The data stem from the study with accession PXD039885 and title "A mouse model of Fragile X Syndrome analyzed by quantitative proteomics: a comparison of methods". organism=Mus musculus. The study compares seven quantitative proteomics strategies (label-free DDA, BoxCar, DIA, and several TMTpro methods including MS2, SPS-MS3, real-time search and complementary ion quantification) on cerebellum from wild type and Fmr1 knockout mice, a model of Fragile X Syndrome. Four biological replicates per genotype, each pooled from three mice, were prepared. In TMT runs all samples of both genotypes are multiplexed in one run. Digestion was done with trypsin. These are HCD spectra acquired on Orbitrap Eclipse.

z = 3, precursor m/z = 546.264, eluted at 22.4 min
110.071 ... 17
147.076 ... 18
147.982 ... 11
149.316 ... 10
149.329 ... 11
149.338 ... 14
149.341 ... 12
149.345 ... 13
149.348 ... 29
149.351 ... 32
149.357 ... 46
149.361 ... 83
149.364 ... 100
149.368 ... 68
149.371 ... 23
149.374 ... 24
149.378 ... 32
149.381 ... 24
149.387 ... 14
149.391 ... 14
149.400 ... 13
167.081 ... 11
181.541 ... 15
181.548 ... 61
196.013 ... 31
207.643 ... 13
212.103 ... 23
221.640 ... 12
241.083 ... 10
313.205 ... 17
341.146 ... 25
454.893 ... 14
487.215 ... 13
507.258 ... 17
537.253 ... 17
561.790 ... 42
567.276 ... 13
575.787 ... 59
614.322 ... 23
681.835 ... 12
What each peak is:
| m/z | ion |
|---|---|
| 110.071 | imm H |
| 147.076 | y1 |
| 221.640 | b1^2 |
| 487.215 | y4 |
| 507.258 | b6^2 |
| 567.276 | b7-NH3^2 |
| 575.787 | b7^2 |
| 614.322 | b3 |
Candidates, best first:
#1 (+304.21)-HGDNREHPNEQ (confidence 0.98)
Modified residues: a TMTpro tag on the N-terminus
Calculated mass: 1635.7674 Da
Matched intensity: 17%
From protein: C-terminal-binding protein 2 (Ctbp2, P56546)
Species: Mus musculus
Observed mass: 1635.770 Da
Order taken from the database: G2-D3, N4-E6, P8-E10